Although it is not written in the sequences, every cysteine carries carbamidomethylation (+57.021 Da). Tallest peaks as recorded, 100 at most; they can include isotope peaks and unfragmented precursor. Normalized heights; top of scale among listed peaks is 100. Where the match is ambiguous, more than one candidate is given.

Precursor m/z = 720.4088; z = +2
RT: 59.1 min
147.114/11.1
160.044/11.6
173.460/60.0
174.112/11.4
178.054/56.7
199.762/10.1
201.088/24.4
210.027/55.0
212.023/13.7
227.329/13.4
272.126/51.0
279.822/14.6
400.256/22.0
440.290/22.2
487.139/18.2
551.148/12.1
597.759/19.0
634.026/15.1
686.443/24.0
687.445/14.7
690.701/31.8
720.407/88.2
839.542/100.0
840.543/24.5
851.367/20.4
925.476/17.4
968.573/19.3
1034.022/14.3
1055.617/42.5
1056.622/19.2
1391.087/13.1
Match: AEALSEPLTKPVGK
Certainty: high
Lower-ranked matches: -
Molecular formula: C64H110N16O21; Mass error: -0.1 ppm; Share of listed intensity explained: 39%; Cleavages seen: 7 of 13; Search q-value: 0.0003; Protein match: Calpain-7 (CAPN7, Q9Y6W3); Location: 147-160; Protein's organism: Homo sapiens; Neutral mass: 1438.803 Da; Order not shown by the fragments: A1-E2, P7-K10, P11-G13
Annotation: y8 = 839.542, b3 = 272.126, y10 = 1055.617, y8+i = 840.543, b2 = 201.088, internal PLTK = 440.290, y4 = 400.256, y9 = 968.573, y10+i = 1056.622, y1 = 147.114

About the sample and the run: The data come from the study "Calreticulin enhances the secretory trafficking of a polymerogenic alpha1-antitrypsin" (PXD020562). Sample source (organism): Homo sapiens. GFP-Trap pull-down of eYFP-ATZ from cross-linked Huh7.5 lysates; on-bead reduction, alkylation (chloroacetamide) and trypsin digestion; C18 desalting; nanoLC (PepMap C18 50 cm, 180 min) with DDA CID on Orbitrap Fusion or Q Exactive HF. The proteins were cleaved with trypsin. Which fragmentation method? HCD.